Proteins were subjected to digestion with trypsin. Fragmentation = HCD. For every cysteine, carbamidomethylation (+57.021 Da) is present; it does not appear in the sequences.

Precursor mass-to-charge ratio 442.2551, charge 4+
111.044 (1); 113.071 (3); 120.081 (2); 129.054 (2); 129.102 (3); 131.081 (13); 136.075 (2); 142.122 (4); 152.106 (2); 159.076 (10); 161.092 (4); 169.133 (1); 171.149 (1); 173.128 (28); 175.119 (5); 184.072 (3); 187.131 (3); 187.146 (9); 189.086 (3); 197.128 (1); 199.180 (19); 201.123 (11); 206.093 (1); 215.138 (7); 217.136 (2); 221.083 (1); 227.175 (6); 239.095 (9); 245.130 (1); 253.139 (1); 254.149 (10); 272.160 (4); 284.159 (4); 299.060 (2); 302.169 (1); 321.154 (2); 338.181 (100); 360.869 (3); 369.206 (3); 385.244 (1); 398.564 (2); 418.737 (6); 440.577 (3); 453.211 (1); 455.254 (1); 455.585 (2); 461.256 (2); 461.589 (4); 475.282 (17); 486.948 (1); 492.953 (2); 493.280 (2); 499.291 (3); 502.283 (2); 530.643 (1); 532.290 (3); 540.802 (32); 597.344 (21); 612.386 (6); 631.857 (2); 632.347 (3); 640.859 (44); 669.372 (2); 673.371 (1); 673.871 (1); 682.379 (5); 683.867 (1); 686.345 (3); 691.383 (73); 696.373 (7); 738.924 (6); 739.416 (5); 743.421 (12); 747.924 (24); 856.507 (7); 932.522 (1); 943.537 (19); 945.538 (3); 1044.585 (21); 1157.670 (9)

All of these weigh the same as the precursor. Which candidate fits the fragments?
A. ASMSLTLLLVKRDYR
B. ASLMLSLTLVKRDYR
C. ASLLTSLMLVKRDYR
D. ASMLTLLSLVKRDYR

C fits best. Matched b and y ions stand at 7 for A, 9 for B, 17 for C and 7 for D.

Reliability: firm, 99%
Annotation: {"y1": 175.119, "y2": 338.181, "y3": 453.211, "y5++": 369.206, "y6++": 418.737, "y7++": 475.282, "y8++": 540.802, "y8+++": 360.869, "y9++": 597.344, "y9+++": 398.564, "y10++": 640.859, "y11++": 691.383, "y11+++": 461.256, "y12++": 747.924, "b2": 159.076, "b3": 272.160, "b4": 385.244, "y2-NH3": 321.154, "y7-NH3": 932.522, "y8-NH3++": 532.290, "y10-H2O++": 631.857, "y10-NH3++": 632.347, "y11-H2O++": 682.379, "y12-H2O++": 738.924, "y12-NH3++": 739.416, "b3-H2O": 254.149, "a2": 131.081, "int. TS-CO": 161.092, "int. SL-CO": 173.128, "int. TS": 189.086, "int. LT-H2O": 197.128, "int. LL-CO": 199.180, "int. SL": 201.123, "int. LT": 215.138, "int. LM-CO": 217.136, "int. LL": 227.175, "int. LM": 245.130, "int. LTS-H2O": 284.159, "int. LTS": 302.169, "immonium Y": 136.075, "y11+++ 13C": 461.589}